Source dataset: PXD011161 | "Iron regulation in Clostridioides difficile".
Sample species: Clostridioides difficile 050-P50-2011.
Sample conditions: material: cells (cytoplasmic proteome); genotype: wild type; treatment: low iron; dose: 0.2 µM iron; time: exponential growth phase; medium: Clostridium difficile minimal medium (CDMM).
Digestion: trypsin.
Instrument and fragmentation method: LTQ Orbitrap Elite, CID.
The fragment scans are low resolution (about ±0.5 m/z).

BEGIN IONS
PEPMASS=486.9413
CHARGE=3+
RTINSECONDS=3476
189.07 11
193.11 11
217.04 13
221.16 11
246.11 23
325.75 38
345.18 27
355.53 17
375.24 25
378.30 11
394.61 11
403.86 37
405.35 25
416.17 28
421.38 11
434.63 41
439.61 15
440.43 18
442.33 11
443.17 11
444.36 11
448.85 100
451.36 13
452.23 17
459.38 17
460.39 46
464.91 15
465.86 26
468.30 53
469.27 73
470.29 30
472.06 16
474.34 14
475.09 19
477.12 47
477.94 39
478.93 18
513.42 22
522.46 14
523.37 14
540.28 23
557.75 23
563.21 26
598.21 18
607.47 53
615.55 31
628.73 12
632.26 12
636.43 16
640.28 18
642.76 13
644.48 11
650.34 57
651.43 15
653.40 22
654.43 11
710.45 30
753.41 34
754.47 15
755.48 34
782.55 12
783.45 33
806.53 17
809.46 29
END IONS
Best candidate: LGANAILGVSM(ox)AVAR - 0.95
Modifications: oxidation on M11 | Explained intensity: 43% | Taxon: Clostridioides difficile | Observed mass: 1457.802 Da | Residues the ladder does not order: L1-I6
Fragment matches: b10++ (448.85), y6 (650.34), b13++ (607.47), y9++ (460.39), y6++ (325.75), y8++ (403.86), b8 (710.45), b9 (809.46), y4 (416.17), y3 (345.18), y5 (563.21), y7++ (375.24), b9++ (405.35), y2 (246.11), b6 (540.28), b12++ (557.75), b7 (653.40), y6 isotope (651.43), b11++ (522.46), b14++ (642.76), y6-H2O (632.26), b7 isotope (654.43)